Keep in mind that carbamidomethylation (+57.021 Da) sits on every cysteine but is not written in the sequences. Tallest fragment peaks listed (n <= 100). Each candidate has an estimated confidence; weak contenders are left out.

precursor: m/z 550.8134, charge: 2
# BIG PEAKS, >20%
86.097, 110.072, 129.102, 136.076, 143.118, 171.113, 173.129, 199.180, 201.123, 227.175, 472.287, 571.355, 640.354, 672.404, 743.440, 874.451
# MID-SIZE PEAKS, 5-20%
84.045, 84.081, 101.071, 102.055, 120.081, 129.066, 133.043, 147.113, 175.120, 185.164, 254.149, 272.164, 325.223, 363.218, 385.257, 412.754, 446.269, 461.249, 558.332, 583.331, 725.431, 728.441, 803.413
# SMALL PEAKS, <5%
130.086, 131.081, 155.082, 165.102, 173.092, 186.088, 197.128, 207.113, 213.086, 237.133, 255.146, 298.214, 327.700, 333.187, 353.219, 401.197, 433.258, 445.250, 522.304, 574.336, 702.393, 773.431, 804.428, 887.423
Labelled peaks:
y1 +R 175.12
y3 +TG 333.19
y4 +L 446.27
y5 +H 583.33
y6 +G 640.35
y7 +Y 803.41
y8 +A 874.45
b2 +LI 227.18
b3 +A 298.21
a2 199.18
immonium L/I 86.10
immonium H 110.07
immonium Y 136.08
Interpretation: LIAYGHLTGR - high
PTMs: none; Formula: C50H81N15O13; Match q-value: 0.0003; Protein's organism: Mus musculus; Order not fixed by the main ion series: T8-G9

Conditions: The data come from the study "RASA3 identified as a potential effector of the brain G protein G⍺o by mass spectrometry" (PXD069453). The sample is from Mus musculus. Conditions of this sample: material: whole brain lysate immunoprecipitate; treatment: anti-Gαo IP, GTPγS; dose: 100 µM nucleotide; extract: gel plug in-gel tryptic digest. Proteins were proteolysed with trypsin. The spectra were recorded on Q Exactive Plus.